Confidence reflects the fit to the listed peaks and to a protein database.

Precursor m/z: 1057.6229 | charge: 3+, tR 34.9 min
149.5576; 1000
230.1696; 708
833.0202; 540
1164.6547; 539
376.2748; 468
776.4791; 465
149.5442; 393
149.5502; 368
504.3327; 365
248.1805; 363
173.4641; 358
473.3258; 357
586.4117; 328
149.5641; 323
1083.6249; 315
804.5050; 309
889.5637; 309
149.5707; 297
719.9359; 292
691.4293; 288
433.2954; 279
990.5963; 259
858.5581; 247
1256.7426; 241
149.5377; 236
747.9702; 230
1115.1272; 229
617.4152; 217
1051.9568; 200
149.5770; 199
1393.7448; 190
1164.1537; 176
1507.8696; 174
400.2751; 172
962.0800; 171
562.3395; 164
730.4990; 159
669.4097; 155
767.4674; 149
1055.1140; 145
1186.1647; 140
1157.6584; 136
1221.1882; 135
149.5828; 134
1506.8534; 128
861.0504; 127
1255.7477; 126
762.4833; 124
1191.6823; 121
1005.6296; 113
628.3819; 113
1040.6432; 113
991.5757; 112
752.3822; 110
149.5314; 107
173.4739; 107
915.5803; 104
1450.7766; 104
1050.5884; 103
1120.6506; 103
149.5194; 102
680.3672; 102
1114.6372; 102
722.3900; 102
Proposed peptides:
1. (+229.16)-GLPE(+57.02)K(+229.16)PTVTLLLSDADFGALIAGK(+229.16)	75%
2. something else	25%
Neutral mass: 3169.847 Da
Fragment ions: 376.27 y1, 433.30 y2, 504.33 y3, 617.42 y4, 730.50 y5, 858.56 y7, 1005.63 y8, 1120.65 y9, 1191.68 y10, 1393.74 y12, 1506.85 y13, 400.28 b2, 1040.64 b5, 669.41 b8^2+, 719.94 b9^2+, 776.48 b10^2+, 833.02 b11^2+, 889.56 b12^2+, 990.60 b14^2+, 1083.62 b16^2+, 1221.19 b19^2+, 767.47 b10-H2O^2+, 1051.96 precursor-NH3^3+, 230.17 cleaved tag, 1507.87 y13 13C

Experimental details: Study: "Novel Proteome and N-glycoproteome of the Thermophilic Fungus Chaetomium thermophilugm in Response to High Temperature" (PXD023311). The sample material stems from Thermochaetoides thermophila. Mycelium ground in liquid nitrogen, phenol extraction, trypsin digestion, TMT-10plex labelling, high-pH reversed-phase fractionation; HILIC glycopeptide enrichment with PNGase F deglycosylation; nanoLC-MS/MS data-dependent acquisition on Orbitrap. The sample: strain: CGMCC 3.17990; material: mycelium; medium: CCM medium; time: 3 days growth; temperature: 30, 50 and 55 °C mixed in one TMT set; fraction: 18. Protein digestion was performed with trypsin. Instrument = Q Exactive Plus; fragmentation = HCD.